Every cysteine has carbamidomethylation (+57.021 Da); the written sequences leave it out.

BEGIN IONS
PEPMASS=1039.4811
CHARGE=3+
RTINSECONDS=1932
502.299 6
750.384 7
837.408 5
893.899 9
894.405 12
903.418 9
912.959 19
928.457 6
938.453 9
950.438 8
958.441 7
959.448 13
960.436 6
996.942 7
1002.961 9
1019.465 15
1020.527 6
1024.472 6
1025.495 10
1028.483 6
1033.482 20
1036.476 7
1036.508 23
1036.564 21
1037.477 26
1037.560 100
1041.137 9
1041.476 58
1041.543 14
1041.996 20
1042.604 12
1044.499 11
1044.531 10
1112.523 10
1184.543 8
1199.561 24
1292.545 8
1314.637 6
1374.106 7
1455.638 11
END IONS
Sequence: TQDVEM[Oxidation]KDNNTPSQSIISSSTSTM[Oxidation]QNLK (strong)
Modified residues: oxidation on M6 and oxidation on M24; Intensity explained: 34%; Bonds covered: 8 of 27; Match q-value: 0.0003; Measured neutral mass: 3115.421 Da
Peak labels: 502.299: y4 | 750.384: y6 | 837.408: y7 | 938.453: y8 | 1025.495: y9 | 1112.523: y10 | 1199.561: y11 | 912.959: y17²⁺ | 1292.545: b11 | 959.448: b17²⁺ | 1002.961: b18²⁺ | 893.899: b16-H2O²⁺ | 894.405: b16-NH3²⁺ | 950.438: b17-H2O²⁺ | 1037.477: b19-H2O²⁺ | 1033.482: p-H2O³⁺

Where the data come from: In terms of species, the sample is from Arabidopsis thaliana. enzyme=trypsin. MS instrument: maXis.